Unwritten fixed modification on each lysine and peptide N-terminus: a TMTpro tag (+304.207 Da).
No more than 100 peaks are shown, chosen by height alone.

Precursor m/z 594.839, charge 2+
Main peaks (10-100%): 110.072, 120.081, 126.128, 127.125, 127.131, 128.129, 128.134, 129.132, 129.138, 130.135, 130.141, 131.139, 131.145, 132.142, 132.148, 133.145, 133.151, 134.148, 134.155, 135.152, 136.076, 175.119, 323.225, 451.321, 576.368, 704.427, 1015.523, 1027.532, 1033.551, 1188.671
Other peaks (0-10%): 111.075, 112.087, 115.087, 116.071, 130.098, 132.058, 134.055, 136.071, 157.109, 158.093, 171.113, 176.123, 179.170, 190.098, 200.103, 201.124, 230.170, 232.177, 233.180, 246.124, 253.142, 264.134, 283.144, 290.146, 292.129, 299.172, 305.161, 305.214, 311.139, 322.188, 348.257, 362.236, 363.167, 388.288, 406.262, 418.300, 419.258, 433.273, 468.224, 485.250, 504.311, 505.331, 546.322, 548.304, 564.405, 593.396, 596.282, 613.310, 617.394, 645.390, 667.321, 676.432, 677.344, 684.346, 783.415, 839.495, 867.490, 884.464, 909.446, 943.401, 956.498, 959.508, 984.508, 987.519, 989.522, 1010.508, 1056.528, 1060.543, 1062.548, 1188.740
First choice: TVAQYFR
ID confidence: very high, 99%
Lower-ranked matches: none close
Elemental formula: C49[13C]7H86N12[15N]2O14
Calculated mass: 1187.6623 Da
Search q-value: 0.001
Source protein: Protein argonaute-3 (AGO3, Q9H9G7)
Organism: Homo sapiens
Ions assigned: tag reporter 132.148, tag reporter 126.128, tag reporter 128.134, tag reporter 130.141, tag reporter 131.145, tag reporter 128.129, tag reporter 134.155, tag reporter 127.125, tag reporter 129.138, tag reporter 130.135, tag reporter 129.132, tag reporter 127.131, tag reporter 133.145, tag reporter 133.151, tag reporter 132.142, tag reporter 134.148, tag reporter 135.152, tag reporter 131.139, y1 175.119, precursor 1188.671, immonium Y 136.076, immonium F 120.081, b4 704.427, b3 576.368, y1-17 158.093, whole tag 305.214, b2 505.331, y2-17 305.161, b1 406.262, y3-17 468.224, y2 322.188, immonium R-17 112.087, y6 783.415, internal-VAQ 299.172, b5 867.490, internal-AQY 363.167, y3 485.250, y5 684.346, a4 676.432, a5 839.495, y1-18 157.109, y4 613.310, y5-17 667.321, y1 isotope 176.123

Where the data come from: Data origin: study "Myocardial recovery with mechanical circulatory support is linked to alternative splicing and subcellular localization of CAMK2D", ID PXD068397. The sample was taken from Homo sapiens. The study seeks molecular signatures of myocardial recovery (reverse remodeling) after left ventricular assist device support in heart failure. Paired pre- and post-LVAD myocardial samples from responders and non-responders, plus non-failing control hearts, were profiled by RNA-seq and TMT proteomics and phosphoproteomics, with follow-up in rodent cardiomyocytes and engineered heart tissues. Proteins were subjected to digestion with trypsin. Instrument: Q Exactive HF-X. Processing: isotope clusters collapsed and converted to charge 1; other peaks left as measured.